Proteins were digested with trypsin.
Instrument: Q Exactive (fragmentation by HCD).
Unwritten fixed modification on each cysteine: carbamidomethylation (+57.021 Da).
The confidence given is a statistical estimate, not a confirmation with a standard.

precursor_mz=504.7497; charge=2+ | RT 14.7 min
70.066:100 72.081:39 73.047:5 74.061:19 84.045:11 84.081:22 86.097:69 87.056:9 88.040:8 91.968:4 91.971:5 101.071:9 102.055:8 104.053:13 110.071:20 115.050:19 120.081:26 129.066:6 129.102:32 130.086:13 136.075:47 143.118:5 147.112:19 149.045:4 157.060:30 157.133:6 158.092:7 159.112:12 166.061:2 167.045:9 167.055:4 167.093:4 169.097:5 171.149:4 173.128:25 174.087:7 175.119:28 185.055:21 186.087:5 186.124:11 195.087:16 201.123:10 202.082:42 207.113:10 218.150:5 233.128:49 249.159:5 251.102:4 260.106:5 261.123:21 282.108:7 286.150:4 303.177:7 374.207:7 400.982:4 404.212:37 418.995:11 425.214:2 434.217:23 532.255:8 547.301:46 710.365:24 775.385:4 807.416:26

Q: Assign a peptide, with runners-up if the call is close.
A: SNPYLMQR
Confidence: 99%
Next best: none found

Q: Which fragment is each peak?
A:
- y1 +R, 175.119
- y2 +Q, 303.177
- y3 +M, 434.217
- y4 +L, 547.301
- y5 +Y, 710.365
- y6 +P, 807.416
- y6(2+), 404.212
- b2 +SN, 202.082
- y1-17, 158.092
- y2-17, 286.150
- b2-17, 185.055
- b3-17, 282.108
- a2, 174.087
- int(PY-28), 233.128
- int(MQ), 260.106
- int(PY), 261.123
- int(PYL), 374.207
- P immonium, 70.066
- Q-17 immonium, 84.045
- L/I immonium, 86.097
- N immonium, 87.056
- Q immonium, 101.071
- M immonium, 104.053
- Y immonium, 136.075

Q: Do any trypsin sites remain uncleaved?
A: There are none.

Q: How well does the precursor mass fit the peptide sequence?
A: Calc. m/z 504.7502, error -1.0 ppm.

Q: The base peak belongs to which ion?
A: m/z 70.066 represents P immonium, namely the immonium ion of proline.